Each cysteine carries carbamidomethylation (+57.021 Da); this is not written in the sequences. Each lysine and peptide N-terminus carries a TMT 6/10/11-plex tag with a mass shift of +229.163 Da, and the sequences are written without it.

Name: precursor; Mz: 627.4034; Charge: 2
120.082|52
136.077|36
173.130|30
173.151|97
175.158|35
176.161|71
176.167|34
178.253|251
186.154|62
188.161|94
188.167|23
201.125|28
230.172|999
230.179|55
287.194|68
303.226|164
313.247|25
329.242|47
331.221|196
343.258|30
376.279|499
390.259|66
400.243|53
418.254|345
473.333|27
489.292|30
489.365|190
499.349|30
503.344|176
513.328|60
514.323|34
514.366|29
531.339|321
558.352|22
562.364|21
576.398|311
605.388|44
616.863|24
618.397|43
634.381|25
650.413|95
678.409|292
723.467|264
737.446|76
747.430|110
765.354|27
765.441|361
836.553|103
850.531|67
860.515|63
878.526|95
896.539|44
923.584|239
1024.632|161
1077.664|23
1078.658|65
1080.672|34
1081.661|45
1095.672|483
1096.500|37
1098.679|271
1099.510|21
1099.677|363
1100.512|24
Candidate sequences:
1) TSLFSIK	99%
PTMs: only the fixed ones
Formula: C53[13C]8H102N10[15N]2O15
Calculated mass: 1252.7797 Da
Source protein: Transcriptional regulator, GntR family (Dhaf_1606, B8FPD0)
Position in protein: 166-172
Taxon: Desulfitobacterium hafniense
Stretches of unproven order: none
Matched peaks:
  120.082 imm F
  173.130 internal SL-CO
  201.125 internal SL
  230.172 intact tag
  303.226 a1
  331.221 b1
  376.279 y1
  390.259 a2
  400.243 b2-H2O
  418.254 b2
  489.365 y2
  503.344 a3
  513.328 b3-H2O
  531.339 b3
  576.398 y3
  618.397 prec-H2O++
  650.413 a4
  678.409 b4
  723.467 y4
  737.446 a5
  747.430 b5-H2O
  765.441 b5
  836.553 y5
  850.531 a6
  860.515 b6-H2O
  878.526 b6
  923.584 y6

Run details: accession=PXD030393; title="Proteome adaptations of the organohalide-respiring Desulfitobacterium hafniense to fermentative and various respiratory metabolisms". The specimen is from Desulfitobacterium hafniense DCB-2. Sample conditions: strain: DCB-2; material: cells; extract: OFF-Gel peptide fraction; fraction: 12. The digesting enzyme was trypsin. Setup: Orbitrap Fusion Lumos, HCD.